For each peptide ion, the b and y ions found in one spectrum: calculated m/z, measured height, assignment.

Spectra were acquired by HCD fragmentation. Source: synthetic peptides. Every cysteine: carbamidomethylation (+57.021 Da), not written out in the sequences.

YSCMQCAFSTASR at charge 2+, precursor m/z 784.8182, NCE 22
1307.485;4 b11+ | 1158.503;37 y10+ | 1135.401;5 b9+ | 1048.369;23 b8+ | 1027.463;62 y9+
901.300;15 b7+ | 899.404;75 y8+ | 830.263;11 b6+ | 739.373;43 y7+ | 703.286;28 y12++
670.232;30 b5+ | 668.336;44 y6+ | 659.771;100 y11++ | 542.174;17 b4+ | 521.268;60 y5+
434.236;18 y4+ | 411.133;31 b3+ | 333.188;14 y3+ | 262.151;20 y2+ | 175.119;10 y1+

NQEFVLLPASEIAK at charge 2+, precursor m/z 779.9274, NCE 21
1316.746;19 y12+ | 1187.703;26 y11+ | 1040.635;32 y10+ | 941.567;61 y9+ | 844.456;30 b7+
828.483;55 y8+ | 731.372;31 b6+ | 722.906;2 y13++ | 715.398;100 y7+ | 618.288;30 b5+
547.309;1 y5+ | 519.220;28 b4+ | 372.151;32 b3+ | 243.109;35 b2+ | 218.150;3 y2+
147.113;6 y1+

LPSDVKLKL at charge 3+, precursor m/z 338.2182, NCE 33
802.503;60 y7+ | 715.471;19 y6+ | 640.366;15 b6+ | 600.444;27 y5+ | 501.376;57 y4+
450.282;15 y8++ | 413.203;13 b4+ | 401.755;13 y7++ | 373.281;42 y3+ | 300.726;11 y5++
260.197;100 y2+ | 211.144;9 b2+ | 132.102;26 y1+

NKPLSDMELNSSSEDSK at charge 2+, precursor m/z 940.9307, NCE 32
1638.716;100 y15+ | 1541.664;17 y14+ | 1428.579;54 y13+ | 1341.547;21 y12+ | 1226.521;35 y11+
1095.480;23 y10+ | 966.437;36 y9+ | 915.424;10 b8+ | 883.909;6 y16++ | 853.353;53 y8+
819.862;38 y15++ | 739.310;27 y7+ | 652.278;19 y6+ | 565.246;15 y5+ | 540.314;5 b5+
478.214;12 y4+ | 453.282;9 b4+ | 349.172;25 y3+ | 340.198;5 b3+ | 243.145;30 b2+
234.145;59 y2+ | 147.113;13 y1+

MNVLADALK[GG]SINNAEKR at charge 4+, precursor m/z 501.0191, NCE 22
931.496;1 y8+ | 828.955;67 y14++ | 828.428;4 b8+ | 772.413;80 y13++ | 736.894;34 y12++
731.379;2 y6+ | 715.344;9 b7+ | 679.381;10 y11++ | 644.307;6 b6+ | 643.862;12 y10++
624.010;52 y16+++ | 617.337;2 y5+ | 587.320;48 y9++ | 585.995;99 y15+++ | 579.303;2 b10++
552.972;100 y14+++ | 535.787;2 b9++ | 529.280;3 b5+ | 515.278;67 y13+++ | 503.294;2 y4+
491.599;15 y12+++ | 466.251;45 y8++ | 458.243;5 b4+ | 453.256;38 y11+++ | 432.257;4 y3+
429.577;15 y10+++ | 422.735;5 y7++ | 391.883;19 y9+++ | 366.193;3 y6++ | 345.159;24 b3+
303.214;3 y2+ | 246.091;58 b2+ | 175.119;1 y1+ | 152.111;1 y2++

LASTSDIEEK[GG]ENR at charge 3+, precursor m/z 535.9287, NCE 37
1233.571;31 y9+ | 1146.539;26 y8+ | 1031.512;34 y7+ | 918.428;100 y6+ | 789.385;57 y5+
660.342;39 y4+ | 617.289;3 y9++ | 575.267;2 b6+ | 573.773;2 y8++ | 516.259;5 y7++
459.717;2 y6++ | 418.204;28 y3+ | 330.675;2 y4++ | 289.162;28 y2+ | 272.160;2 b3+
185.128;32 b2+ | 175.119;21 y1+

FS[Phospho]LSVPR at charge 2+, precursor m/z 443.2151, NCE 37
738.355;1 y6+ | 571.356;31 y5+ | 458.272;100 y4+ | 371.240;17 y3+ | 315.074;3 b2+
272.172;54 y2+ | 175.119;18 y1+